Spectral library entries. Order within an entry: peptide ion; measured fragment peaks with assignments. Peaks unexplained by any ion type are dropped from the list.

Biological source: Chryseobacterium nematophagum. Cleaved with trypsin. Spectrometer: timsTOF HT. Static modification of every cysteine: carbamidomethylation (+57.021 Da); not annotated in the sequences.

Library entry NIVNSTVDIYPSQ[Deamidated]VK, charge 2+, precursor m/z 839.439
200.139 4 a2
228.135 9 b2
310.178 2 b3-17
314.132 2 internal PSQ[Deamidated]
327.203 24 b3
328.188 3 internal VDI
413.206 2 internal PSQ[Deamidated]V
441.244 16 b4
462.258 6 y4
510.272 4 b5-18
511.251 3 b5-17
528.280 18 b5
559.309 100 y5
611.315 19 b6-18
612.298 2 b6-17
629.326 5 b6
667.337 7 y12-18^2
704.360 3 y6-18
710.384 15 b7-18
722.371 75 y6
728.397 5 b7
826.397 3 b8-17
830.427 6 precursor-18^2
835.457 22 y7
843.423 15 b8
928.512 3 a9
939.478 5 b9-17
950.484 60 y8
956.512 9 b9
1049.551 38 y9
1119.573 2 b10
1150.601 30 y10
1237.632 35 y11
1333.666 12 y12-18
1351.677 64 y12
1432.729 19 y13-18
1433.714 8 y13-17
1450.744 50 y13
1677.878 41 precursor
P(correct): 95%

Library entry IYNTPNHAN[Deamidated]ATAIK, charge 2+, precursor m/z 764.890
331.233 7 y3
391.194 8 b3
464.251 19 a4
492.243 23 b4
503.325 12 y5
569.800 22 y11^2
618.349 17 y6
635.292 14 b12^2
689.387 13 y7
708.351 22 y13^2
708.856 34 y13^2 13C
756.391 53 precursor-17^2
826.434 8 y8
911.452 12 b8
940.486 6 y9
1009.445 8 b9-17
1026.484 8 b9
1037.540 97 y10
1097.500 11 b10
1138.579 56 y11
1234.615 19 y12-18
1252.629 100 y12
1269.590 27 b12
1382.652 13 b13
P(correct): 98%